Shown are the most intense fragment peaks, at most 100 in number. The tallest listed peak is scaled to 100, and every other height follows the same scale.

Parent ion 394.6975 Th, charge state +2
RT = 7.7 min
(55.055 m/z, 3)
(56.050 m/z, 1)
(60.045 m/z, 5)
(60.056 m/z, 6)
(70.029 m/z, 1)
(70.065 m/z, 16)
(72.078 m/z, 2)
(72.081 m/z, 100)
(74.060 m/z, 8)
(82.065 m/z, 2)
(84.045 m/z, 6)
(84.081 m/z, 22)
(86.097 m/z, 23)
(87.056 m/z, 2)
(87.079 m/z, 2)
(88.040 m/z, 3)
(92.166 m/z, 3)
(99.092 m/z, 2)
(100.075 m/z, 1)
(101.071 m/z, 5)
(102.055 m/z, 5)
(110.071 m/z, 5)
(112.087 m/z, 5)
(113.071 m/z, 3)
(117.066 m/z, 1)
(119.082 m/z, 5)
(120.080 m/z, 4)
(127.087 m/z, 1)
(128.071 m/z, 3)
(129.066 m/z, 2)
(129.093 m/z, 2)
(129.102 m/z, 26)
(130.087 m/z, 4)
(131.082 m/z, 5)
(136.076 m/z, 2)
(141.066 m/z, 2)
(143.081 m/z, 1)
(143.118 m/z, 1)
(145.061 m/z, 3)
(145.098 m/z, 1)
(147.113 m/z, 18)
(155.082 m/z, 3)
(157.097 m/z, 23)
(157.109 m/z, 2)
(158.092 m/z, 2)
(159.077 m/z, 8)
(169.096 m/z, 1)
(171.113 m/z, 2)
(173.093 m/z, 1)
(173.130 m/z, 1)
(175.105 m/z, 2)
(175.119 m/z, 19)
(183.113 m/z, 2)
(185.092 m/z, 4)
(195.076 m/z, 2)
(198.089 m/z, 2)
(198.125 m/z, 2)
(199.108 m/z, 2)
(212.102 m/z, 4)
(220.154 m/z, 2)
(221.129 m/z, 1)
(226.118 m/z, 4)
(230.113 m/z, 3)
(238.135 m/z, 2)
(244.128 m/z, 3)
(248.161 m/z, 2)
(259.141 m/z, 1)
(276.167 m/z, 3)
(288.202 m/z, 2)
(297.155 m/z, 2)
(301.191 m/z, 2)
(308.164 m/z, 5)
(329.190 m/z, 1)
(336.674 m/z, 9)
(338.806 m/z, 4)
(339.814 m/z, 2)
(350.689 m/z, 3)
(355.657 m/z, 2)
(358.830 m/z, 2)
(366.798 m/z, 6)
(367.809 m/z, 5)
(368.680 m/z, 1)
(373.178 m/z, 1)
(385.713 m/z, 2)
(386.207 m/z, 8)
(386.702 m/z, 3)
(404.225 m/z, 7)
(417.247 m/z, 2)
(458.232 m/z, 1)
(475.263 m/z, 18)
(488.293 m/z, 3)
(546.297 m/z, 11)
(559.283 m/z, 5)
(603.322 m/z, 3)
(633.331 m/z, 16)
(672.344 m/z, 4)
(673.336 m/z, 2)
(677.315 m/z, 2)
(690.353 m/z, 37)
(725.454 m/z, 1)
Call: TQTEGPR (confidence 0.90)
Modified residues: none; Molecular formula: C31H53N11O13; Theoretical neutral mass: 787.3824 Da; Intensity explained: 14%; Bonds covered: 4 of 6; From protein: Proline-rich transmembrane protein 2 (Prrt2, E9PUL5)
Ions assigned:
- 70.07: immonium P
- 74.06: a1
- 84.05: immonium E-H2O
- 101.07: immonium Q
- 102.06: immonium E
- 112.09: immonium R-NH3
- 157.11: y1-H2O
- 158.09: y1-NH3
- 175.12: y1
- 212.10: b2-H2O
- 230.11: b2
- 329.19: y3
- 458.23: y4
- 559.28: y5
Another precursor seems to contribute: VGSAAQTR (2+), giving b2 157.10, b3 244.13, y2 276.17, y3 404.23, y4 475.26, y5 546.30, y6 633.33, y7 690.35

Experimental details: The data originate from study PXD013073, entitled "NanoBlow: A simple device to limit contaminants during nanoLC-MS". In terms of species, the sample is from Mus musculus. Whole mouse brain lysed in SDC, reduced/alkylated, trypsin digested, HLB-SPE cleanup; Easy-nLC 1000 with 7 cm C18-AQ column, 12 or 120 min gradients, Q Exactive positive mode, top-15 DDA HCD. Conditions of this sample: material: brain tryptic digest; dose: 100 ng peptide injected. The proteins were cleaved with trypsin. How were the spectra acquired? On Q Exactive, using HCD.